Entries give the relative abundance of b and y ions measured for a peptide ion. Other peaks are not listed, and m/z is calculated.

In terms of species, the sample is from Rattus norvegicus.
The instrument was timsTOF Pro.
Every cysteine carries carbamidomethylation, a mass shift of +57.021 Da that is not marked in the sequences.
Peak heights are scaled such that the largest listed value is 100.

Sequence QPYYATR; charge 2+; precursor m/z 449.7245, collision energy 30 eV
mz:276.167 int:30 "y2", mz:347.204 int:33 "y3", mz:510.267 int:42 "y4", mz:552.245 int:20 "b4", mz:623.282 int:20 "b5"
mz:673.330 int:100 "y5", mz:724.330 int:20 "b6", mz:770.383 int:39 "y6"

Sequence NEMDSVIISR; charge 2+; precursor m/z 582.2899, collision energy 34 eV
mz:244.093 int:38 "b2", mz:262.151 int:33 "y2", mz:375.133 int:30 "b3", mz:375.235 int:23 "y3", mz:488.319 int:33 "y4"
mz:490.160 int:31 "b4", mz:577.192 int:32 "b5", mz:587.388 int:33 "y5", mz:674.420 int:36 "y6", mz:789.446 int:98 "y7"
mz:920.487 int:100 "y8", mz:1049.530 int:4 "y9"

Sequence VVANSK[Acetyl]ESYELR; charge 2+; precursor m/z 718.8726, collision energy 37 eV
mz:199.144 int:94 "b2", mz:288.203 int:54 "y2", mz:417.246 int:66 "y3", mz:471.256 int:51 "b5", mz:580.309 int:30 "y4"
mz:641.362 int:29 "b6", mz:667.341 int:100 "y5", mz:770.404 int:31 "b7", mz:796.384 int:59 "y6", mz:857.436 int:35 "b8"
mz:966.489 int:58 "y7", mz:1020.500 int:15 "b9", mz:1053.521 int:46 "y8", mz:1167.564 int:50 "y9", mz:1238.601 int:23 "y10"

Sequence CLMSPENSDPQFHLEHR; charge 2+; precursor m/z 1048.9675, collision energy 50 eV
mz:405.162 int:54 "b3", mz:441.220 int:73 "y3", mz:492.194 int:42 "b4", mz:691.363 int:96 "y5", mz:838.432 int:57 "y6"
mz:1034.392 int:74 "b9", mz:1063.543 int:100 "y8", mz:1178.570 int:44 "y9", mz:1406.572 int:64 "b12", mz:1692.772 int:43 "y14"

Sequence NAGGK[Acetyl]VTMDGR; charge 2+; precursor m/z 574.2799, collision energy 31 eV
mz:232.140 int:14 "y2", mz:243.109 int:16 "b3", mz:300.130 int:11 "b4", mz:347.167 int:15 "y3", mz:470.236 int:17 "b5"
mz:478.208 int:29 "y4", mz:569.304 int:20 "b6", mz:579.255 int:94 "y5", mz:678.324 int:100 "y6", mz:801.392 int:5 "b8"
mz:848.429 int:8 "y7", mz:905.451 int:49 "y8", mz:916.419 int:8 "b9", mz:962.472 int:59 "y9", mz:1033.510 int:4 "y10"

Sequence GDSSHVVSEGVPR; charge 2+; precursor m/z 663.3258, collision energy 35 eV
mz:272.172 int:38 "y2", mz:428.262 int:45 "y4", mz:484.179 int:29 "b5", mz:557.304 int:48 "y5", mz:583.247 int:56 "b6"
mz:644.336 int:50 "y6", mz:682.315 int:33 "b7", mz:743.405 int:76 "y7", mz:769.348 int:34 "b8", mz:842.473 int:100 "y8"
mz:898.390 int:5 "b9", mz:955.412 int:50 "b10", mz:979.532 int:26 "y9", mz:1054.480 int:33 "b11"

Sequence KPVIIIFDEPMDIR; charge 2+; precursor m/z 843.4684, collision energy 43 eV
mz:288.203 int:51 "y2", mz:325.223 int:89 "b3", mz:438.307 int:92 "b4", mz:551.392 int:47 "b5", mz:631.323 int:45 "y5"
mz:664.476 int:9 "b6", mz:760.366 int:48 "y6", mz:811.544 int:45 "b7", mz:875.393 int:43 "y7", mz:926.571 int:66 "b8"
mz:1022.461 int:36 "y8", mz:1055.614 int:100 "b9", mz:1135.545 int:41 "y9", mz:1248.629 int:56 "y10", mz:1361.713 int:33 "y11"
mz:1398.734 int:18 "b12", mz:1557.834 int:53 "y13"

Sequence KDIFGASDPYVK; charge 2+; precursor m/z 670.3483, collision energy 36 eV
mz:246.181 int:77 "y2", mz:504.282 int:100 "b4", mz:506.297 int:37 "y4", mz:632.340 int:62 "b6", mz:708.356 int:52 "y6"
mz:719.372 int:38 "b7", mz:834.399 int:91 "b8", mz:836.415 int:26 "y8", mz:931.452 int:72 "b9", mz:983.483 int:28 "y9"
mz:1094.515 int:48 "b10", mz:1211.594 int:51 "y11"